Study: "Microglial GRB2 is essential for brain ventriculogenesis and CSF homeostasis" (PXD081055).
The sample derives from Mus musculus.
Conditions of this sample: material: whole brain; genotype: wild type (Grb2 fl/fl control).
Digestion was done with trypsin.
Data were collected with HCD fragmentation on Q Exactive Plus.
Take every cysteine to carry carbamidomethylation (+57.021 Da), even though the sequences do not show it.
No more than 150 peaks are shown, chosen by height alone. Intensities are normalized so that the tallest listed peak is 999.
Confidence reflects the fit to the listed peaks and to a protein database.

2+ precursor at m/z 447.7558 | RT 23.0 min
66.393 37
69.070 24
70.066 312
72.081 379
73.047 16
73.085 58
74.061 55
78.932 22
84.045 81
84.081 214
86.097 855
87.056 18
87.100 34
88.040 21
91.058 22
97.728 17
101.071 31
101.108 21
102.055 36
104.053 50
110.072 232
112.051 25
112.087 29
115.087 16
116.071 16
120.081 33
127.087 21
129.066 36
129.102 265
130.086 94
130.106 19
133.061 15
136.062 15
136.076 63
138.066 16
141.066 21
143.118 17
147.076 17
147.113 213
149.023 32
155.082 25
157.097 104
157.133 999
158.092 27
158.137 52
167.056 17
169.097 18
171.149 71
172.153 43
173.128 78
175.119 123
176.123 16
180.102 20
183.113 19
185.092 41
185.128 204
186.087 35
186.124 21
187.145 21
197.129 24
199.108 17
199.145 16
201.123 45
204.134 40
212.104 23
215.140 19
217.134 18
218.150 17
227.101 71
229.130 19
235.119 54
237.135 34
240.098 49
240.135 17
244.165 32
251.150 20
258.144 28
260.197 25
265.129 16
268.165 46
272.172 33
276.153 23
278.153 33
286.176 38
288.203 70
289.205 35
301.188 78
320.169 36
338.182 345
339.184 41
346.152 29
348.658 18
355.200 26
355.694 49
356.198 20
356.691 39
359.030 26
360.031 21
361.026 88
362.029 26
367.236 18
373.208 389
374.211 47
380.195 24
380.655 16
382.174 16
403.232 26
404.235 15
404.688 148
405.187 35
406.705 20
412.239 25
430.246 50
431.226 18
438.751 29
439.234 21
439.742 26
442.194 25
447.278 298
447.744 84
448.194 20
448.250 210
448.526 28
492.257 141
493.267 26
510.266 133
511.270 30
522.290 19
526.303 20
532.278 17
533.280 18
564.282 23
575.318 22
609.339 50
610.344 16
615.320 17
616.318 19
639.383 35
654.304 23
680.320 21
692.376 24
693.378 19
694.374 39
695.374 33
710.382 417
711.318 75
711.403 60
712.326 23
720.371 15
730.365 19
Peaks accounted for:
147.113 y(1) +K
276.153 y(2) +E
373.208 y(3) +P
510.266 y(4) +H
609.339 y(5) +V
710.382 y(6) +T
355.694 y(6)^2
412.239 y(7)^2 +I
185.128 b(2) +AI
286.176 b(3) +T
129.102 y(1)-H2O
130.086 y(1)-NH3
258.144 y(2)-H2O
355.200 y(3)-H2O
492.257 y(4)-H2O
692.376 y(6)-H2O
403.232 y(7)-H2O^2
268.165 b(3)-H2O
367.236 b(4)-H2O
157.133 a(2)
438.751 precursor-H2O^2
173.128 int(TV-CO)
183.113 int(TV-H2O)
187.145 int(IT-CO)
197.129 int(IT-H2O)
199.108 int(PE-CO)
201.123 int(TV)
215.140 int(IT)
227.101 int(PE)
235.119 int(HP)
237.135 int(VH)
320.169 int(TVH-H2O)
338.182 int(TVH)
70.066 imm P
72.081 imm V
74.061 imm T
84.045 imm E-H2O
84.081 imm K-NH3
86.097 imm L/I
101.108 imm K
102.055 imm E
110.072 imm H
73.085 imm V+i
87.100 imm L/I+i
130.106 y(1)-H2O+i
158.137 a(2)+i
339.184 int(TVH)+i
356.198 y(6)^2+i
374.211 y(3)+i
511.270 y(4)+i
610.344 y(5)+i
693.378 y(6)-H2O+i
Ranked matches:
  AITVHPEK (prob. 99%)
Elemental formula: C40H67N11O12 | Monoisotopic mass: 893.4971 Da | Matched intensity: 65% | Bonds covered: 7 of 7 | Order not fixed by the main ion series: none